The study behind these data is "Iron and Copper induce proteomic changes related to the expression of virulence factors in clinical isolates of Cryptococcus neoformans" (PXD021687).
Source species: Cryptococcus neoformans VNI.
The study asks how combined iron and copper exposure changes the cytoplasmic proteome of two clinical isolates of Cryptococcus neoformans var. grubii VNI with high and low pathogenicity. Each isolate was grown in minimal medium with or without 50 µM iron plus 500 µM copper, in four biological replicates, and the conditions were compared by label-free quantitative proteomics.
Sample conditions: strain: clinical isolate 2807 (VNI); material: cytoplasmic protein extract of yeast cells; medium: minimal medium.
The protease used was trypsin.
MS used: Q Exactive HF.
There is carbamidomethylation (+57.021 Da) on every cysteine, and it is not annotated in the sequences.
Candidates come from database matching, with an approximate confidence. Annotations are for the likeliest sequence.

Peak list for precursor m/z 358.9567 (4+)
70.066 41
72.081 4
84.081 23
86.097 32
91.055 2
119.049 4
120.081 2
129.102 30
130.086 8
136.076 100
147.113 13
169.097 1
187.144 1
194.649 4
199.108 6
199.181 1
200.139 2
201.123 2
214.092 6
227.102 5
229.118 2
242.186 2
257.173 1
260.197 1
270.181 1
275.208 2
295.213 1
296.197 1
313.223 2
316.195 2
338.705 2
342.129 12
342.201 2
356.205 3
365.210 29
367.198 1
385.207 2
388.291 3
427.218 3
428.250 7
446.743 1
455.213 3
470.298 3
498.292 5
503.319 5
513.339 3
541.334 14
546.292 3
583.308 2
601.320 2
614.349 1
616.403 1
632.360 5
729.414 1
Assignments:
y_1 147.113
y_2 275.208
y_3 388.291
y_3^2 194.649
y_4 503.319
y_5 632.360
y_6 729.414
y_6^2 365.210
y_7^2 446.743
b_2 200.139
b_3 313.223
b_4 428.250
b_5 541.334
y_1-H2O 129.102
y_1-NH3 130.086
y_5-H2O 614.349
y_6-H2O^2 356.205
b_3-H2O 295.213
b_3-NH3 296.197
a_5 513.339
internal-PE-CO 199.108
internal-LD-CO 201.123
internal-PE 227.102
internal-LD 229.118
internal-KL 242.186
internal-PED 342.129
internal-LDL 342.201
internal-PEDL 455.213
internal-KLDL 470.298
internal-PEDLK 583.308
immonium P 70.066
immonium K-NH3 84.081
immonium L/I 86.097
immonium Y 136.076
Interpretation: AKLDLYPEDLKK
Certainty: 0.99
Competing matches: nothing close
Mods: none; Error: +0.3 ppm; Intensity explained: 89%; Protein: Glutathione S-transferase omega-like 2 (CNAG_01893, J9VZJ8); Stretches of unproven order: A1-K2